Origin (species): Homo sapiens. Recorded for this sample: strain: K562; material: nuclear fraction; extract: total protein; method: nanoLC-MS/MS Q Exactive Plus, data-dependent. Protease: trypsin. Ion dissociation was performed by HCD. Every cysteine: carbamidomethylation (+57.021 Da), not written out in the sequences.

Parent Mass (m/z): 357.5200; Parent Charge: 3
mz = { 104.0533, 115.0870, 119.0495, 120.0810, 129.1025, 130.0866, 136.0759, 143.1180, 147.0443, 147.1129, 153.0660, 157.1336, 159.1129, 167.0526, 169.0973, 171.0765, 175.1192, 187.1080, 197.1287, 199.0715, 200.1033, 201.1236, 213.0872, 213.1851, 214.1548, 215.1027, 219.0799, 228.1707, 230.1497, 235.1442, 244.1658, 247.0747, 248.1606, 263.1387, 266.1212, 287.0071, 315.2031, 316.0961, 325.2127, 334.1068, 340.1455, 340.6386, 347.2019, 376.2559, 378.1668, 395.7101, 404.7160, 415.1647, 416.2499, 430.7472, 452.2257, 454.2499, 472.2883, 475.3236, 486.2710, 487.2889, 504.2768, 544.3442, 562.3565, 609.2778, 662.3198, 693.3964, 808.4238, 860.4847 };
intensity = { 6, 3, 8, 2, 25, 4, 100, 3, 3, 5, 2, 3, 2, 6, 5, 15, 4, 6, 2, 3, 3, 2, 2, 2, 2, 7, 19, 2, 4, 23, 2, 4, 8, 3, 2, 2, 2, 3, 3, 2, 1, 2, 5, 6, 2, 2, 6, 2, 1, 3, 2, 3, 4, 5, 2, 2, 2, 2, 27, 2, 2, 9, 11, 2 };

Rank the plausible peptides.
YVDMSVKTK
Assignment confidence: good

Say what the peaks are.
104.0533 (imm(M)) | 129.1025 (y1-H2O) | 130.0866 (y1-NH3) | 136.0759 (imm(Y)) | 147.1129 (y1) | 159.1129 (internal-SV-CO) | 169.0973 (internal-SV-H2O) | 187.1080 (internal-SV) | 215.1027 (internal-VD) | 219.0799 (internal-MS) | 228.1707 (internal-VK) | 230.1497 (y2-H2O) | 235.1442 (a2) | 247.0747 (internal-DM) | 248.1606 (y2) | 263.1387 (b2) | 315.2031 (internal-SVK) | 316.0961 (internal-DMS-H2O) | 334.1068 (internal-DMS) | 347.2019 (y6 2+) | 376.2559 (y3) | 378.1668 (b3) | 395.7101 (y7-H2O 2+) | 404.7160 (y7 2+) | 416.2499 (internal-SVKT) | 454.2499 (y8 2+) | 475.3236 (y4) | 544.3442 (y5-H2O) | 562.3565 (y5) | 693.3964 (y6) | 808.4238 (y7)